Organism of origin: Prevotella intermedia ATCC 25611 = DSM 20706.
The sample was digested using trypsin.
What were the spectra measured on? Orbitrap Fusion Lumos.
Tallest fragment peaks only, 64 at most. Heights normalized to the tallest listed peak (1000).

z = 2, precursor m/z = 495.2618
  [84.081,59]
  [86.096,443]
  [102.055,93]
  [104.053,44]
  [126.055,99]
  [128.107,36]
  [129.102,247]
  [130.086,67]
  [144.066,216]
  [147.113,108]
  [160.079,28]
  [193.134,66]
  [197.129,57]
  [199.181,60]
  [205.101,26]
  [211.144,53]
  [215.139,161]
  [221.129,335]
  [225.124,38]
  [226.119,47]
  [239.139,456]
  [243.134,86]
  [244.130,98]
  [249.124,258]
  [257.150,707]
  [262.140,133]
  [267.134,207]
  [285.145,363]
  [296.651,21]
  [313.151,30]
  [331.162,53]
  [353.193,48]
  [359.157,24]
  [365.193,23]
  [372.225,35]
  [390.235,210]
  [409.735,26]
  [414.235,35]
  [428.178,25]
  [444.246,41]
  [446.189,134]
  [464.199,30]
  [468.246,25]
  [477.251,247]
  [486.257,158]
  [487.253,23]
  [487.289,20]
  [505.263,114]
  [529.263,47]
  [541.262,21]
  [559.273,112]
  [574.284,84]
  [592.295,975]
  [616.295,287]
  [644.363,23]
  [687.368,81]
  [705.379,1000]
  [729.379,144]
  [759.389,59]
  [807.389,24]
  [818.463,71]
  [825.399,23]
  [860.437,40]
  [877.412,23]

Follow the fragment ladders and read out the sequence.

From precursor m/z 495.2618 and charge 2+, the neutral mass comes to 988.509 Da.

y ions: C-terminus first, starting mass water plus a proton (19.018):
y1 147.113: +128.095 = K
y2 262.140: +115.027 = D
y3 390.235: +128.095 = K
y4 505.263: +115.028 = D
y5 592.295: +87.032 = S
y6 705.379: +113.084 = L/I
y7 818.463: +113.084 = L/I
Beyond the last y ion, up to the whole peptide (MH+): 171.05 = maybe G + N; order not shown

Combined: <gap 171.05>LLSDKDK. These steps give only the mass of each gap. L is written for L/I.

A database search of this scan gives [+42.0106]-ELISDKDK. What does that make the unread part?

[+42.0106]-E accounts for the 171.05 gap (calc. 171.053).
Total: 988.508 Da calculated, 988.509 Da from the precursor.

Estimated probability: 90%
Peak identities:
  84.081 imm(K-NH3)
  86.096 imm(L/I)
  102.055 imm(E)
  129.102 y(1)-H2O
  130.086 y(1)-NH3
  144.066 a(1)
  147.113 y(1)
  244.130 y(2)-H2O
  257.150 a(2)
  262.140 y(2)
  267.134 b(2)-H2O
  285.145 b(2)
  296.651 y(5) 2+
  313.151 SDK-H2O internal
  331.162 SDK internal
  353.193 y(6) 2+
  359.157 DKD internal
  372.225 y(3)-H2O
  390.235 y(3)
  409.735 y(7) 2+
  444.246 ISDK internal
  446.189 SDKD internal
  486.257 precursor-H2O 2+
  487.253 y(4)-H2O
  505.263 y(4)
  574.284 y(5)-H2O
  592.295 y(5)
  687.368 y(6)-H2O
  705.379 y(6)
  818.463 y(7)
  825.399 b(7)-H2O